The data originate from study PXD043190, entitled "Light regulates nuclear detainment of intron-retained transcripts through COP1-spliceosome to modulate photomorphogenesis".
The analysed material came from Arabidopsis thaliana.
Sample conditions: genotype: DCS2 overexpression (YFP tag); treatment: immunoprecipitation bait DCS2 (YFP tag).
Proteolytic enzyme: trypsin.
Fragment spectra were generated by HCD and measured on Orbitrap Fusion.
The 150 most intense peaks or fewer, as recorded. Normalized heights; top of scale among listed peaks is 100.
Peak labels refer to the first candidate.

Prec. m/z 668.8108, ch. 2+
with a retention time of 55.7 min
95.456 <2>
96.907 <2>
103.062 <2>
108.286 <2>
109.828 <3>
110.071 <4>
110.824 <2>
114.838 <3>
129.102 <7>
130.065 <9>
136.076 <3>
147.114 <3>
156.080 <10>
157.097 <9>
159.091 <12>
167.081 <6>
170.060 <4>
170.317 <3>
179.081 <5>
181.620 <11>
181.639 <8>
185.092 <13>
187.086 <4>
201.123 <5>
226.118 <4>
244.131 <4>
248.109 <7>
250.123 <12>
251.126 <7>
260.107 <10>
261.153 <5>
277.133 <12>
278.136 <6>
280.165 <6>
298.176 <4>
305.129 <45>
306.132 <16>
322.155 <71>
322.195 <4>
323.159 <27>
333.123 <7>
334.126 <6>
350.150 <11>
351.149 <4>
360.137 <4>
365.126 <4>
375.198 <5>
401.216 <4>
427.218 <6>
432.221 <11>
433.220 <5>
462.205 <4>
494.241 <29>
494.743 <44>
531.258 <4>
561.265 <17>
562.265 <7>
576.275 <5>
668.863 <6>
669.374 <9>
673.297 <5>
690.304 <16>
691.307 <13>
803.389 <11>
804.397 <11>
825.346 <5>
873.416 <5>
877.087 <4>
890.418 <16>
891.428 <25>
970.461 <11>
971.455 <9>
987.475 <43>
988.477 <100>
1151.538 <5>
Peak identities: 147.114 = y1; 261.153 = y2; 375.198 = y3; 432.221 = y4; 561.265 = y5; 690.304 = y6; 803.389 = y7; 890.418 = y8; 987.475 = y9; 494.241 = y9++; 350.150 = b2; 129.102 = y1-H2O; 244.131 = y2-NH3; 970.461 = y9-NH3; 322.155 = a2; 280.165 = PSI-H2O internal; 298.176 = PSI internal; 427.218 = PSIE internal; 136.076 = imm. Y; 159.091 = imm. W; 323.159 = a2 M+1; 562.265 = y5 M+1; 691.307 = y6 M+1
Matches: {"WYPSIEEGNNK": "high"}
Modifications: none
Formula: C60H85N15O20
Explained intensity: 40%
Bonds covered: 9 of 10
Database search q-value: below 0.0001
Protein match: UPF0603 protein At1g54780, chloroplastic (At1g54780, Q9ZVL6)
Residues: 155-165
Taxon: Arabidopsis thaliana
Residues the ladder does not order: W1-Y2